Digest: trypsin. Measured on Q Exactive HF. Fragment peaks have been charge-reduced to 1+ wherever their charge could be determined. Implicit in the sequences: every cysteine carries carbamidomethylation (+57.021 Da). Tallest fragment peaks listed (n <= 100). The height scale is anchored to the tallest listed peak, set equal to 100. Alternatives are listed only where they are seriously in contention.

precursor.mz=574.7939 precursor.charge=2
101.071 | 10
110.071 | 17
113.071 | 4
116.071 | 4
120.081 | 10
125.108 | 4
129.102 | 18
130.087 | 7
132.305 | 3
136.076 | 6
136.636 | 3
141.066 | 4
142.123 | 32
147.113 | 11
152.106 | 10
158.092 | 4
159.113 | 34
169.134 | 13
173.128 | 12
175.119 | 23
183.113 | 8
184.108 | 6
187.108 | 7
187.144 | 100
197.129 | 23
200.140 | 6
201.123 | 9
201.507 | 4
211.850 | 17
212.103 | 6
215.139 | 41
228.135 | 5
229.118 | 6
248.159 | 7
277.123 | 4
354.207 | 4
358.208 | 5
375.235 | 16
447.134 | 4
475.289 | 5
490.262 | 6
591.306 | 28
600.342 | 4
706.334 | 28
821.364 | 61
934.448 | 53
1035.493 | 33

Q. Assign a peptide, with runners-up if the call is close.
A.
1. ITIDDTDVTR (confident)

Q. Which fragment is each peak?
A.
* 158.092 = y1-NH3
* 173.128 = internal-VT-CO
* 175.119 = y1
* 183.113 = internal-VT-H2O
* 187.144 = a2
* 197.129 = b2-H2O
* 201.123 = internal-VT
* 215.139 = b2
* 229.118 = internal-ID
* 358.208 = y3-NH3
* 375.235 = y3
* 447.134 = internal-DDTD
* 490.262 = y4
* 591.306 = y5
* 706.334 = y6
* 821.364 = y7
* 934.448 = y8
* 1035.493 = y9

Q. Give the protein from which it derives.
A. ABC transporter ATP-binding protein (H16_A1397, Q0KBT8), residues 63 to 72.

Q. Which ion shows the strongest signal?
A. At m/z 187.144: a2, corresponding to the first 2 residues (IT), charge 1+, minus CO.